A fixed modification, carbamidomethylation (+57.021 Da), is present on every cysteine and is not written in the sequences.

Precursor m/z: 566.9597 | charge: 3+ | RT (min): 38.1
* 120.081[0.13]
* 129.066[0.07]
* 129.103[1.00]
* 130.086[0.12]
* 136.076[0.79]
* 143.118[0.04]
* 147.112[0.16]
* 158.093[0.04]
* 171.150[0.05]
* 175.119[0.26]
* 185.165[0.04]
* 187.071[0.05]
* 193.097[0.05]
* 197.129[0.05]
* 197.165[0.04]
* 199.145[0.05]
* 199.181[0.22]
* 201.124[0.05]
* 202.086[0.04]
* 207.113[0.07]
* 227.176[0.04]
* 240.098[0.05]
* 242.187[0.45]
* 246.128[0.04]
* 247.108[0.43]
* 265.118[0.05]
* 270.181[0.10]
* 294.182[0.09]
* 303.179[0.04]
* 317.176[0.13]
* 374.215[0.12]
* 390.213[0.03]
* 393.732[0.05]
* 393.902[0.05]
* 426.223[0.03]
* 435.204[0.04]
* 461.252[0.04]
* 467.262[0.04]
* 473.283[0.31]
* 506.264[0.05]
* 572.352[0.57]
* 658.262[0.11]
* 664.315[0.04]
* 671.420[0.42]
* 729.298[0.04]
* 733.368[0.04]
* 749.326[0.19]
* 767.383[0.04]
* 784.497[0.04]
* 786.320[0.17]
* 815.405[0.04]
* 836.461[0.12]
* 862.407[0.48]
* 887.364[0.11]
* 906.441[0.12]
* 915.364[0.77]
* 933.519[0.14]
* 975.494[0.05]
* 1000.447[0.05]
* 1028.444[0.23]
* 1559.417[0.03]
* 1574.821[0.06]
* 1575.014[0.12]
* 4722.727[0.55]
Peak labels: 158.093 (y1-NH3); 175.119 (y1); 270.181 (int. VVA); 303.179 (y2); 374.215 (y3); 473.283 (y4); 572.352 (y5); 658.262 (b5); 671.420 (y6); 729.298 (b6); 784.497 (y7); 786.320 (b7); 887.364 (a8); 915.364 (b8); 1000.447 (a9); 1028.444 (b9)
Sequence: CRPEDAGEIVVVAQR
Confidence: 99%
Also possible: none close
Modified residues: only the fixed ones
Molecular formula: C70H119N23O24S
Calculated monoisotopic mass: 1697.8519 Da
Precursor mass error: +3.2 ppm
Cleavages seen: 10 of 14
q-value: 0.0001
Order taken from the database: C1-D5

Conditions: The sample comes from Schistosoma mansoni. Recorded for this sample: material: esophageal fragment; time: adult, 45 days after mouse infection. The proteins were cleaved with trypsin.